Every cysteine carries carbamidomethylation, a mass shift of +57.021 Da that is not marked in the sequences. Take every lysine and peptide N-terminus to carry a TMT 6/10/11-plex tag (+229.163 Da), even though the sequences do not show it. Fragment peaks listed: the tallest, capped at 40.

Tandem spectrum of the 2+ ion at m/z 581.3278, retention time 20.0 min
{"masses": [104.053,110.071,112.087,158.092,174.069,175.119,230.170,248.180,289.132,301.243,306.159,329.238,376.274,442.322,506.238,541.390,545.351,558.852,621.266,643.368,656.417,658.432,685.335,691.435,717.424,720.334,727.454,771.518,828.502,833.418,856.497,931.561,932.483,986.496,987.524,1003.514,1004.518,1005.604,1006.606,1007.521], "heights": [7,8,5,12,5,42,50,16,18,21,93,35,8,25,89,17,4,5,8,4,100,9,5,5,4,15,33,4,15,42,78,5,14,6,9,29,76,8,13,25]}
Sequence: VLVDAEMR
How sure: confident, 99%
Elemental formula: C47[13C]4H89N12[15N]O15S
Matched intensity: 73%
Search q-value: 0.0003
Protein: Glutathione S-transferase-like protein (CTHT_0020140, G0S391)
Protein positions: 180-187
Organism: Chaetomium thermophilum
Precursor neutral mass: 1160.641 Da
Order not fixed by the main ion series: none
Peak assignments: 175.119 (y1) | 306.159 (y2) | 506.238 (y4) | 621.266 (y5) | 720.334 (y6) | 833.418 (y7) | 329.238 (b1) | 442.322 (b2) | 541.390 (b3) | 656.417 (b4) | 727.454 (b5) | 856.497 (b6) | 158.092 (y1-NH3) | 289.132 (y2-NH3) | 301.243 (a1) | 828.502 (a6) | 104.053 (imm(M)) | 112.087 (imm(R-NH3)) | 230.170 (whole tag)

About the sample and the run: Sample species: Thermochaetoides thermophila. Experimental condition: strain: CGMCC 3.17990; material: mycelium; medium: CCM medium; time: 3 days growth; temperature: 30, 50 and 55 °C mixed in one TMT set; fraction: 13. Proteins were digested with trypsin. Tandem mass spectra were obtained on Q Exactive Plus by means of HCD fragmentation.